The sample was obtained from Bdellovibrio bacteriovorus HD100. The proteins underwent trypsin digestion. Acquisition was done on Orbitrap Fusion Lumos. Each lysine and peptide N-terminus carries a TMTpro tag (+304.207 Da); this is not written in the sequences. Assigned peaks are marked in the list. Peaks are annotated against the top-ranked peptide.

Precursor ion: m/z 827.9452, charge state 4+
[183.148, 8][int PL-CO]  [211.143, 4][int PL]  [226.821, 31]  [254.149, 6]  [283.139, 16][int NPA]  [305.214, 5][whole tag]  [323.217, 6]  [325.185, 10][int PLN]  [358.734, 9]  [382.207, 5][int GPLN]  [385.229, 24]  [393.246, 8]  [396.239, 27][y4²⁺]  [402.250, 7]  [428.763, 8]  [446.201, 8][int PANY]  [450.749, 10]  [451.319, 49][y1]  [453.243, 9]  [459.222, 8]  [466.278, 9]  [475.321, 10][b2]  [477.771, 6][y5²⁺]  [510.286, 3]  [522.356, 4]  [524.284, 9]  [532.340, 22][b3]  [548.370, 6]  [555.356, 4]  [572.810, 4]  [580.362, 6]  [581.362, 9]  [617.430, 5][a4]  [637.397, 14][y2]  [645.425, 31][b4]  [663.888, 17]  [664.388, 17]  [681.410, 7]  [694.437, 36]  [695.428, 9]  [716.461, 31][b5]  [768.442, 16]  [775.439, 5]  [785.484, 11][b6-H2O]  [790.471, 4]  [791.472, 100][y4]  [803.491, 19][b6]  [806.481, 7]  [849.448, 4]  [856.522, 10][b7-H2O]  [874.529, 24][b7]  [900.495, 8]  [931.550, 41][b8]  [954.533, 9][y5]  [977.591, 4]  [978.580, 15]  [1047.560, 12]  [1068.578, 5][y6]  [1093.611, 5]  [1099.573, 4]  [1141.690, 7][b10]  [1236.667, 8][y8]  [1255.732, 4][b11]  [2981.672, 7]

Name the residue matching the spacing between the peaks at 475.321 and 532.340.
Peak-to-peak difference 57.019; matches glycine (G), residue mass 57.021.

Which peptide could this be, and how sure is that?
GIGLASAGPLNAETGTLMNPANYPGWK (0.99)

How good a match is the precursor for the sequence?
The expected m/z is 827.9453, making the error -0.1 ppm.

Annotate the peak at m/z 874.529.
The ion b7 gives the peak at m/z 874.529; it corresponds to the first 7 residues (GIGLASA), charge 1+.